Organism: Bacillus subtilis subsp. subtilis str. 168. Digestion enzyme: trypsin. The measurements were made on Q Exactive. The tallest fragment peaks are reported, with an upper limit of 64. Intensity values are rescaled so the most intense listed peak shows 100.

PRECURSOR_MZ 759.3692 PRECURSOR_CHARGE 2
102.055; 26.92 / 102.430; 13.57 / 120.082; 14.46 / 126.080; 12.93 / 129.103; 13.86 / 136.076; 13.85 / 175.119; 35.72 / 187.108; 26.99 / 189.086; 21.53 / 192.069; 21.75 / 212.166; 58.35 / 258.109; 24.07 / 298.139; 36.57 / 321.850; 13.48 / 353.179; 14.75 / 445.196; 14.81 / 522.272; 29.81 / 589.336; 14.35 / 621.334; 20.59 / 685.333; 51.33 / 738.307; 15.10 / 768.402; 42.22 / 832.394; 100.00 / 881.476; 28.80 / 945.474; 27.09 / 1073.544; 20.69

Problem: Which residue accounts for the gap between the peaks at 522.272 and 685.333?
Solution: Observed difference: 163.061. Matching residue: tyrosine (Y). Residue mass: 163.063.

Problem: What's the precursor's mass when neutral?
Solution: 1516.724 Da, where the mass equals 2 times (m/z − 1.00728).

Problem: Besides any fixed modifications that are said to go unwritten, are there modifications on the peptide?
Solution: Yes, the peptide has oxidation on M10.

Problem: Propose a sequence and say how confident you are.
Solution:
1. VSEEQLFYLM[+15.9949]SR: 99%

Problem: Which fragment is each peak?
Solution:
  102.055 imm(E)
  120.082 imm(F)
  136.076 imm(Y)
  175.119 y1
  187.108 b2
  258.109 int. EQ
  298.139 b3-H2O
  445.196 b4
  522.272 y4
  621.334 y5-CH4SO
  685.333 y5
  768.402 y6-CH4SO
  832.394 y6
  945.474 y7
  1073.544 y8

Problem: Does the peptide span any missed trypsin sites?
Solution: Zero.